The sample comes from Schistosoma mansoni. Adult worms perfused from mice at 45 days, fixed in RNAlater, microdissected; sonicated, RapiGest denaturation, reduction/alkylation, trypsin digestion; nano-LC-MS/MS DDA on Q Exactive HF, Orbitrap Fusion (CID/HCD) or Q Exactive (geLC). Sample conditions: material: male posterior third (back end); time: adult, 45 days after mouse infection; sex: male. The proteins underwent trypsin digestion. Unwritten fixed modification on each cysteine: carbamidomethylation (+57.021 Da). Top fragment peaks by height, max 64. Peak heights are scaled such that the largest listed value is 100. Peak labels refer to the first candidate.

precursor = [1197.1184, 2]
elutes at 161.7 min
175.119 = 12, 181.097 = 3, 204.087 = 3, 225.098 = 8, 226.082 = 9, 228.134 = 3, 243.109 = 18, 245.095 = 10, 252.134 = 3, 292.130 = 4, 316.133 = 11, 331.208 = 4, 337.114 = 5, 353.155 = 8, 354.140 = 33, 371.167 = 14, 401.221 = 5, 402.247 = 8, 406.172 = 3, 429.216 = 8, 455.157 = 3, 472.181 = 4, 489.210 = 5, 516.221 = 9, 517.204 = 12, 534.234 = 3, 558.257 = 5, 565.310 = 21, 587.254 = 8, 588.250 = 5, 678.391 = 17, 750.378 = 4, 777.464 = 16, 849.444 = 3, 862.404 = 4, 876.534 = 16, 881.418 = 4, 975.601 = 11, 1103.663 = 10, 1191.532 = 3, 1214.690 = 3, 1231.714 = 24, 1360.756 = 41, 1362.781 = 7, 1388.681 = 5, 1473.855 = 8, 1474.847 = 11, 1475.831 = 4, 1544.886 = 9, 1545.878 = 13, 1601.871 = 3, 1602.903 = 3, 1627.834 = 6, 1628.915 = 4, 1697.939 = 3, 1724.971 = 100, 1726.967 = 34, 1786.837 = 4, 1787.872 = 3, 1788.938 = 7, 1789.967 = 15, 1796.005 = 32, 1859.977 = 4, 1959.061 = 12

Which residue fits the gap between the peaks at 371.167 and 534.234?
Delta = 163.067; match: tyrosine (Y) (residue mass 163.063).

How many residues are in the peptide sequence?
Length: 21 residues.

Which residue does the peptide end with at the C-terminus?
Arginine (R)

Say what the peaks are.
175.119 y1 +R, 331.208 y3 +GV, 402.247 y4 +A, 565.310 y5 +Y, 678.391 y6 +I, 777.464 y7 +V, 876.534 y8 +V, 975.601 y9 +V, 1103.663 y10 +Q, 1231.714 y11 +Q, 1360.756 y12 +E, 1473.855 y13 +I, 1544.886 y14 +A, 1859.977 y17 +APM(ox), 243.109 b2 +QN, 371.167 b3 +Q, 534.234 b4 +Y, 1214.690 y11-NH3, 1724.971 y16-CH4SO, 1796.005 y17-CH4SO, 1959.061 y18-CH4SO, 225.098 b2-H2O, 226.082 b2-NH3, 353.155 b3-H2O, 354.140 b3-NH3, 516.221 b4-H2O, 517.204 b4-NH3, 587.254 b5-H2O, 588.250 b5-NH3, 228.134 int(QV), 245.095 int(PM(ox)), 292.130 int(QY), 316.133 int(APM(ox)), 406.172 int(NQY), 429.216 int(PM(ox)AI), 558.257 int(PM(ox)AIE), 1474.847 y13 isotope, 1545.878 y14 isotope

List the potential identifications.
QNQYAPM(ox)AIEQQVVVIYAGVR
Estimated probability: 0.99

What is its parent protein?
ATP synthase subunit alpha (G4VLJ0), residues 465 to 485.